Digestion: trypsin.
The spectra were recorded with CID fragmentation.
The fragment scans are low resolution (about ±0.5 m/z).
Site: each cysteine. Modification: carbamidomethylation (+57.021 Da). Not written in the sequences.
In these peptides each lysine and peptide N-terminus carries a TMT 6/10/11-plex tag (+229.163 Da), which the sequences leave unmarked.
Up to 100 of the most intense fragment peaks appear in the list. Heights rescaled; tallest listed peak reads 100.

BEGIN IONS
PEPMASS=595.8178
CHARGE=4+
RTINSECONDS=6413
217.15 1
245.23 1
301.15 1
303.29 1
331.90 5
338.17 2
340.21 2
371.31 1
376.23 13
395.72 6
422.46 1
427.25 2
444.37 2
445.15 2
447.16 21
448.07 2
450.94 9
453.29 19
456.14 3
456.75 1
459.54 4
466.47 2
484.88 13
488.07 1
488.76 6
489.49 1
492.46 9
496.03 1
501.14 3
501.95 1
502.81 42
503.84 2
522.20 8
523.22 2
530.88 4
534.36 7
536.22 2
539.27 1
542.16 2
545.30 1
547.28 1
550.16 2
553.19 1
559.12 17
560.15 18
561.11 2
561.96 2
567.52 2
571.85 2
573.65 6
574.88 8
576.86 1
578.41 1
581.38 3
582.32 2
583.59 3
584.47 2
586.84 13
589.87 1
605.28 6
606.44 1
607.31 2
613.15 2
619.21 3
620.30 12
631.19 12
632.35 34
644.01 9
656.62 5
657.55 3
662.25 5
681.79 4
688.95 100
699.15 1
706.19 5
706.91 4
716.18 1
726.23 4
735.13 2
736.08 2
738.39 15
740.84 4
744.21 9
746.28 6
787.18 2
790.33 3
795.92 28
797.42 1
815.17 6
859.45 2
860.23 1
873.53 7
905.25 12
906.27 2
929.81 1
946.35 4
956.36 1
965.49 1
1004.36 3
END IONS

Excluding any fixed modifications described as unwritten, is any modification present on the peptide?
None to report.

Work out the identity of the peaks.
522.20 = y4; 706.19 = y6 +AL; 501.14 = y9++ +TGH; 574.88 = y10++ +F; 632.35 = y11++ +D; 688.95 = y12++ +I; 738.39 = y13++ +V; 795.92 = y14++ +D; 605.28 = b3 +FDL; 662.25 = b4 +G; 790.33 = b5 +Q; 905.25 = b6 +D; 453.29 = b6++; 1004.36 = b7 +V; 502.81 = b7++; 740.84 = b11++; 873.53 = b14++ +GHA; 450.94 = y8++ or y3; 523.22 = y4 isotope; 606.44 = b3 isotope; 906.27 = b6 isotope

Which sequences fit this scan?
FDLGQDVIDFTGHALALYR (0.99)